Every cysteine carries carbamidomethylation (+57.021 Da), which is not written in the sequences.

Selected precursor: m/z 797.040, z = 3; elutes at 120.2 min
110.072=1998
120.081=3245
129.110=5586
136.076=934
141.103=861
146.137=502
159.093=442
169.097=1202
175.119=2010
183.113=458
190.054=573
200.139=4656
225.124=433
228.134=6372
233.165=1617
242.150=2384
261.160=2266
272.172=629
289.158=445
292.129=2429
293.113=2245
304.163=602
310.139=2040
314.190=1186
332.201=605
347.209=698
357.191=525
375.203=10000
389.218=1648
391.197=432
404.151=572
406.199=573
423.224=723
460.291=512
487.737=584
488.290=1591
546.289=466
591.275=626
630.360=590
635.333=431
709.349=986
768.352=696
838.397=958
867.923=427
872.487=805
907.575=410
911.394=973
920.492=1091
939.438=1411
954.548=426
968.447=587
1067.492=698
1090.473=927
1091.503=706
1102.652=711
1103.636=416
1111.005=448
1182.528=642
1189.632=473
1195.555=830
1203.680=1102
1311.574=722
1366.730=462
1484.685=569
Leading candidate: APANTLGNDFDLADALDDRNDR
Confidence: about even
Interpreted peaks: 175.119 [y1]; 487.737 [y8++]; 768.352 [y13++]; 911.394 [y16++]; 1111.005 [y20++]; 169.097 [b2]; 141.103 [a2]; 120.081 [immonium F]

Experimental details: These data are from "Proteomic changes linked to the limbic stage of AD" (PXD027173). The sample originates from Homo sapiens. Conditions of this sample: material: brain tissue, entorhinal cortex; clinical group: Alzheimer's disease (Braak stage III-IV); extract: NAS-d3 chemical acetylation, unenriched peptides (global proteome and acetylome). The proteins were cleaved with trypsin. Run on Q Exactive HF, fragmented with HCD.